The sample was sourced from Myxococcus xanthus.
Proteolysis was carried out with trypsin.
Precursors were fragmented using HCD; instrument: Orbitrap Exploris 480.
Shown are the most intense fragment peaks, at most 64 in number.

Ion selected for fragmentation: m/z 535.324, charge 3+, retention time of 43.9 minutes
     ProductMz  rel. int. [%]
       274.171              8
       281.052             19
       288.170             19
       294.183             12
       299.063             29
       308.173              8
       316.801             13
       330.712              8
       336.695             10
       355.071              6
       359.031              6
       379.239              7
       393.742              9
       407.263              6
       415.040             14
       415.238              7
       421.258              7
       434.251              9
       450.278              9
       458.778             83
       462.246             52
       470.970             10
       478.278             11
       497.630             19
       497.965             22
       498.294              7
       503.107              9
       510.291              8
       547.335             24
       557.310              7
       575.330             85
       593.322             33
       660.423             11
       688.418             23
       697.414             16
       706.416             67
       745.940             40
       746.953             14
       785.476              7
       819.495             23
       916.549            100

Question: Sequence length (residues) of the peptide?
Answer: Peptide length = 15 residues.

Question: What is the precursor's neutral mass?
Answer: By the relation M = (m/z − 1.00728) × 3, M is 1602.950 Da.

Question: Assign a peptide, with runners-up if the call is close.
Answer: LPGLGHIPIIGELFK (0.99)

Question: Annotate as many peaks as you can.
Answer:
288.170,b6^2
294.183,y2
308.173,LGH internal
407.263,y3
421.258,LGHI internal
458.778,y8^2
462.246,PGLGH internal
497.630,y14^3
497.965,y14^3 isotope
510.291,PIIGE internal
547.335,a6
557.310,b6-18
575.330,b6
593.322,y5
660.423,a7
688.418,b7
697.414,y13^2
706.416,y6
745.940,y14^2
785.476,b8
819.495,y7
916.549,y8